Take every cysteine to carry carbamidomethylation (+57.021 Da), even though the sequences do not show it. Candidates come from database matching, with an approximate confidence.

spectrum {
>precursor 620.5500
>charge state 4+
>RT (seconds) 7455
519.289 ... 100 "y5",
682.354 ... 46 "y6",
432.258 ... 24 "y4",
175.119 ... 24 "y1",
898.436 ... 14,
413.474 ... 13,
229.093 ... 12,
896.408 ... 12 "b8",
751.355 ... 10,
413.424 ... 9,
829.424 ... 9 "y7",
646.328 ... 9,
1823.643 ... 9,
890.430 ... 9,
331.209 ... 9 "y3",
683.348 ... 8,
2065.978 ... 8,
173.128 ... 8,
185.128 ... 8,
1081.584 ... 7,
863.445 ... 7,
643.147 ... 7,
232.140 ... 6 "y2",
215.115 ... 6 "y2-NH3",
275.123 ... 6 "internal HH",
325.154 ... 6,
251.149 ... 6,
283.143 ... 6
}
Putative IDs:
1. SSANVYHHPTPAVSSNFYSTVGR as its M+1 isotope	85%
PTMs: none; Matched intensity: 61%; Protein: Homeobox protein Hox-A11 (HOXA11, P31270); Position in protein: 110-132; Organism: Homo sapiens; Precursor neutral mass: 2478.171 Da (M+1 peak)

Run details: The origin of the sample is Homo sapiens. Enzyme: trypsin. Spectra were acquired by HCD fragmentation.